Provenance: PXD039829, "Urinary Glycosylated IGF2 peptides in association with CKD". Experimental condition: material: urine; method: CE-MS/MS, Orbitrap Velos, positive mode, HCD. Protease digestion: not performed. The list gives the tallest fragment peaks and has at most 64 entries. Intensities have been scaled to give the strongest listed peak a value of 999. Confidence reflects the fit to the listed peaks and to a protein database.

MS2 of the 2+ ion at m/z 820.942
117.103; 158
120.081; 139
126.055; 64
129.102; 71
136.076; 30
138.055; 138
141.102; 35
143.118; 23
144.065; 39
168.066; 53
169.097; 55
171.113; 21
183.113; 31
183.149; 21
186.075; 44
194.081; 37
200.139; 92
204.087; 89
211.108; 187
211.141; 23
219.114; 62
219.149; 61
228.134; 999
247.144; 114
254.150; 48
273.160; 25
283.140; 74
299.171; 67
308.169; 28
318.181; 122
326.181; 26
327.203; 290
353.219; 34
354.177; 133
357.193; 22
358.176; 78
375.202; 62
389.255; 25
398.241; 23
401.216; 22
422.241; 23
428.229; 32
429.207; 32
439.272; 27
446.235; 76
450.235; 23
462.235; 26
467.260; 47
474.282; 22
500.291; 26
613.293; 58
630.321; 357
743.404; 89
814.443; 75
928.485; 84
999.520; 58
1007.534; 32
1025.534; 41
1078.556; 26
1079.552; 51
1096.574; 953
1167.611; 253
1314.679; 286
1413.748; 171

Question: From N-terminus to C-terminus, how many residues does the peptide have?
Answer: Its length is 16 residues.

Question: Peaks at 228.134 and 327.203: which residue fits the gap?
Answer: Peak-to-peak difference 99.069; matches valine (V), residue mass 99.068.

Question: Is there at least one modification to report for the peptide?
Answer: No, none to report.

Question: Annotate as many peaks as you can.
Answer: 462.235 = y4 | 630.321 = y6 | 743.404 = y7 | 814.443 = y8 | 928.485 = y9 | 999.520 = y10 | 1096.574 = y11 | 1167.611 = y12 | 1314.679 = y13 | 1413.748 = y14 | 228.134 = b2 | 327.203 = b3 | 613.293 = y6-NH3 | 1078.556 = y11-H2O | 1079.552 = y11-NH3 | 211.108 = b2-NH3 | 200.139 = a2 | 141.102 = internal AP-CO | 169.097 = internal AP | 219.114 = internal FA | 219.149 = internal VF-CO | 247.144 = internal VF | 283.140 = internal PAN | 299.171 = internal NAL | 318.181 = internal VFA | 353.219 = internal ALPA | 354.177 = internal APAN | 375.202 = internal QVF | 467.260 = internal PANAL | 120.081 = imm F

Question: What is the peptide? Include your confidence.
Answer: VQVFAPANALPARSEA (0.99)

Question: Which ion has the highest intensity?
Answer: The m/z 228.134 peak is b2, meaning the first 2 residues (VQ), charge 1+.

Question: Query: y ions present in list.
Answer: y4, y6, y7, y8, y9, y10, y11, y12, y13 and y14.

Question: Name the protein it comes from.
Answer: Phosphoinositide-3-kinase-interacting protein 1 (PIK3IP1, Q96FE7), residues 128 to 143.